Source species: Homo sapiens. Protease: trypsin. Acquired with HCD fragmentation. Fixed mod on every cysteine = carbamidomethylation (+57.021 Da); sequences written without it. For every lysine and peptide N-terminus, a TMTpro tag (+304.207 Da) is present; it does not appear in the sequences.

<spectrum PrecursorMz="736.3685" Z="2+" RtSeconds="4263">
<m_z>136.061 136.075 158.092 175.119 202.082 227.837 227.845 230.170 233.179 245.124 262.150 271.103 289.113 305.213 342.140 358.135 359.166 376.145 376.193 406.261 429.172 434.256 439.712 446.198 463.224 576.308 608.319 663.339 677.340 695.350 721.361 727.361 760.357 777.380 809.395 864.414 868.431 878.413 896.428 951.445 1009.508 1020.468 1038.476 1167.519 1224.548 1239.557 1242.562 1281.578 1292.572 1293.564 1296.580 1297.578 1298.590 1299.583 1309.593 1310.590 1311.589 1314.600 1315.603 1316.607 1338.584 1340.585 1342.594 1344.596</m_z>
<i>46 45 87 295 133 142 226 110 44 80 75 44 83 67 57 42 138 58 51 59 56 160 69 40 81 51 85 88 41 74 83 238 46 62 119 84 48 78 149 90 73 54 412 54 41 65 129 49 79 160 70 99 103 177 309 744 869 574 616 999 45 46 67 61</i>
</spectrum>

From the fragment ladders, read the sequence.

The precursor appears at m/z 736.3685 with charge 2+; its neutral mass is 1470.722 Da.

The y series goes from the C-terminus, and its starting value is water plus a proton (19.018):
y1 175.119: +156.101 = R
y2 262.150: +87.031 = S
y3 376.193: +114.043 = N
y4 463.224: +87.031 = S
y5 576.308: +113.084 = L/I
y6 663.339: +87.031 = S
y7 777.380: +114.041 = N
y8 864.414: +87.034 = S
y9 951.445: +87.031 = S
y10 1038.476: +87.031 = S
Last y ion to MH+: 433.25 = E with the terminal +304.21

Stepping through the b ions from the N-terminus, beginning from a proton (1.007):
b1 434.256: +433.249 = E with the terminal +304.21
b3 608.319: +174.063 = perhaps S + S
b4 695.350: +87.031 = S
b5 809.395: +114.045 = N
b6 896.428: +87.033 = S
b7 1009.508: +113.080 = L/I

Answer: the peptide is ESSSNSLSNSR, with calculated mass 1470.724 Da. The ladders do not distinguish L from I.

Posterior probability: 0.99
Labelled peaks: 158.092 [y1-17] | 175.119 [y1] | 245.124 [y2-17] | 262.150 [y2] | 271.103 [internal-SSN-18] | 289.113 [internal-SSN] | 305.213 [tag ion] | 359.166 [y3-17] | 376.145 [internal-SSSN] | 376.193 [y3] | 406.261 [a1] | 434.256 [b1] | 446.198 [y4-17] | 463.224 [y4] | 576.308 [y5] | 608.319 [b3] | 663.339 [y6] | 677.340 [b4-18] | 695.350 [b4] | 727.361 [p-18^2+] | 760.357 [y7-17] | 777.380 [y7] | 809.395 [b5] | 864.414 [y8] | 868.431 [a6] | 878.413 [b6-18] | 896.428 [b6] | 951.445 [y9] | 1009.508 [b7] | 1020.468 [y10-18] | 1038.476 [y10]